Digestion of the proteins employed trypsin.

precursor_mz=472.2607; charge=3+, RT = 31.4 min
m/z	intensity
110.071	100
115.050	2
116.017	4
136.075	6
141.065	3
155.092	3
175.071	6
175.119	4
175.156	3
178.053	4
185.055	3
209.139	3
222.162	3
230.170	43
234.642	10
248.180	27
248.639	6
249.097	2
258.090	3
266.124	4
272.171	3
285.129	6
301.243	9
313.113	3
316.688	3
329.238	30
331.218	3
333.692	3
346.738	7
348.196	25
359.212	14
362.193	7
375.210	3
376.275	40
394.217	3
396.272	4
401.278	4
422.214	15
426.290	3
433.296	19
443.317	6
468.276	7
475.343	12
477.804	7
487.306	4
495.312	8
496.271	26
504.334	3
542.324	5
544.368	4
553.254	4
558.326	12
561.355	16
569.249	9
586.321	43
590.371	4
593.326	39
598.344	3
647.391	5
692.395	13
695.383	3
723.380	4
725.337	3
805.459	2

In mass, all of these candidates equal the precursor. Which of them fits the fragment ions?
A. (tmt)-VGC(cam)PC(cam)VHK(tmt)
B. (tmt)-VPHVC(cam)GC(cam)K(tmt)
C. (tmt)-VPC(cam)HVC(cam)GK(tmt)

C, namely (tmt)-VPC(cam)HVC(cam)GK(tmt). b and y ions that find a matching peak: 2 for A, 4 for B and 9 for C.

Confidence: 99%
Peak assignments: 110.071 imm H, 230.170 whole tag, 258.090 internal PC(cam), 301.243 a1, 329.238 b1, 362.193 b4++, 376.275 y1, 426.290 b2, 433.296 y2, 558.326 a3, 586.321 b3, 593.326 y3, 692.395 y4, 695.383 a4, 723.380 b4